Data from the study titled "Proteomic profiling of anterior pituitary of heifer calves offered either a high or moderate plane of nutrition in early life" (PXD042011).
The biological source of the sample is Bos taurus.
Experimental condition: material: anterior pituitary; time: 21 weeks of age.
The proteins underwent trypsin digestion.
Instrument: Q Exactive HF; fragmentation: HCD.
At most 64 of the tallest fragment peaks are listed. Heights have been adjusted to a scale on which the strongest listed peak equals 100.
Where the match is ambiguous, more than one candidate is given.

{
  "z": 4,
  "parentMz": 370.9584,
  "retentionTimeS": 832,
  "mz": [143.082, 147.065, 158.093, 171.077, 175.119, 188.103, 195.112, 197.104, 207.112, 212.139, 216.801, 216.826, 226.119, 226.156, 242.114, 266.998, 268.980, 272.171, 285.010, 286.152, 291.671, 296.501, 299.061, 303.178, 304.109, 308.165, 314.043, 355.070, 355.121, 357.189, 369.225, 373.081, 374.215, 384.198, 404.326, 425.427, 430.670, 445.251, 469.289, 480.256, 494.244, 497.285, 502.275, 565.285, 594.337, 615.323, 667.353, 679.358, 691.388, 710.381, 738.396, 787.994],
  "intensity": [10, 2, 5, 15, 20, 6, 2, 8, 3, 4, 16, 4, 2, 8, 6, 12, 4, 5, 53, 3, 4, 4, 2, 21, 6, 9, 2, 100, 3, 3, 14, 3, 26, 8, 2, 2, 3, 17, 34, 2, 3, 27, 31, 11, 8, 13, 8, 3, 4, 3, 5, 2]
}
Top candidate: HREAAPKPPQPPR - near certain
Mods: none
Precursor error: -0.9 ppm
Intensity explained: 18%
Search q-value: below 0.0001
Protein's organism: Bos taurus
Stretches of unproven order: H1-A4, P6-K7
Fragment assignments: y1-NH3 at 158.093, y1 at 175.119, y2 at 272.171, b8³⁺ at 296.501, y3 at 369.225, y4-NH3 at 480.256, b4 at 494.244, y4 at 497.285, b5 at 565.285, y5 at 594.337, y6 at 691.388